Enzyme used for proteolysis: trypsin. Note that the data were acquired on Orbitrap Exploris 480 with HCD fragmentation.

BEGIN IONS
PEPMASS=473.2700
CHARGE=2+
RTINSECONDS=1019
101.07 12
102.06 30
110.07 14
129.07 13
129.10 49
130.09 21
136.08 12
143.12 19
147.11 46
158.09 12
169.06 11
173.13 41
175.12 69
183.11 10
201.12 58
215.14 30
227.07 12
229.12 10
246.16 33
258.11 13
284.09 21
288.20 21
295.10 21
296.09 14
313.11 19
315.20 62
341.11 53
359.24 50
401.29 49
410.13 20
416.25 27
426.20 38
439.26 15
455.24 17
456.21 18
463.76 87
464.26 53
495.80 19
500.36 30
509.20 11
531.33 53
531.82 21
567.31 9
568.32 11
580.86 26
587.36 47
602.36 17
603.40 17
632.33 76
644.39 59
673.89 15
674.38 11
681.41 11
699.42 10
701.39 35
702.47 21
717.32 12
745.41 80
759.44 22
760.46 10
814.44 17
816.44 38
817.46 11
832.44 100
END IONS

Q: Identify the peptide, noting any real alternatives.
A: {"LSLTDTPAK": "confident, 99%"}

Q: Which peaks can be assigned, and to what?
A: [(147.11, "y1"), (315.20, "y3"), (416.25, "y4"), (632.33, "y6"), (745.41, "y7"), (832.44, "y8"), (201.12, "b2"), (129.10, "y1-H2O"), (130.09, "y1-NH3"), (814.44, "y8-H2O"), (183.11, "b2-H2O"), (173.13, "a2")]